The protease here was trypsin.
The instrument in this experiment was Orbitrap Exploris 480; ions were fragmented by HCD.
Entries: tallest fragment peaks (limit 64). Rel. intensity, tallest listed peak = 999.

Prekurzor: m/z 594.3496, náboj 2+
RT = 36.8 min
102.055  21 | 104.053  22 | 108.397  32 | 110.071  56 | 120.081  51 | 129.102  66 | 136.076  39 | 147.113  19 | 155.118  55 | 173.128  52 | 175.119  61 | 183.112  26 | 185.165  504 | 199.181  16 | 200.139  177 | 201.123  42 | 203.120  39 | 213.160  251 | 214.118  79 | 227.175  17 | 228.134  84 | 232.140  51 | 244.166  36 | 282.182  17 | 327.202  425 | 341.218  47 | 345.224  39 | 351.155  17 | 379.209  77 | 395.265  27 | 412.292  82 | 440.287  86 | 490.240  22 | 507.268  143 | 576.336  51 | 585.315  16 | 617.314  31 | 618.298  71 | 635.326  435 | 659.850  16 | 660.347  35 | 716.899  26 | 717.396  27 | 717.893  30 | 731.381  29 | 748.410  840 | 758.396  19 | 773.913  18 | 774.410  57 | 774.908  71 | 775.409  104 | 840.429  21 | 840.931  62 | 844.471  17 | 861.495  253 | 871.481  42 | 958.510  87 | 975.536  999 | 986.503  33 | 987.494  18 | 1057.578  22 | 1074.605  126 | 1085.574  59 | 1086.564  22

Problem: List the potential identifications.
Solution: IVNILQQFGR
Est. probability: 99%

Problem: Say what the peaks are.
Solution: 120.081 [imm F]; 175.119 [y1]; 185.165 [a2]; 199.181 [int(IL-CO)]; 200.139 [int(NI-CO)]; 213.160 [b2]; 214.118 [int(VN)]; 227.175 [int(IL)]; 228.134 [int(NI)]; 232.140 [y2]; 327.202 [b3]; 341.218 [int(NIL)]; 379.209 [y3]; 412.292 [a4]; 440.287 [b4]; 490.240 [y4-NH3]; 507.268 [y4]; 618.298 [y5-NH3]; 635.326 [y5]; 731.381 [y6-NH3]; 748.410 [y6]; 844.471 [y7-NH3]; 861.495 [y7]; 958.510 [y8-NH3]; 975.536 [y8]; 1057.578 [y9-NH3]; 1074.605 [y9]

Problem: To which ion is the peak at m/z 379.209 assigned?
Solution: m/z 379.209: y3, the last 3 residues (FGR), charge 1+.

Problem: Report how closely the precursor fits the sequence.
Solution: Error +2.0 ppm vs. calculated m/z 594.3484.

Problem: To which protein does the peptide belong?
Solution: Aldo/keto reductase (Amuc_1160, B2URA0), residues 297 to 306.

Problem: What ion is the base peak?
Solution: m/z 975.536 is due to y8, that is, the last 8 residues (NILQQFGR), charge 1+.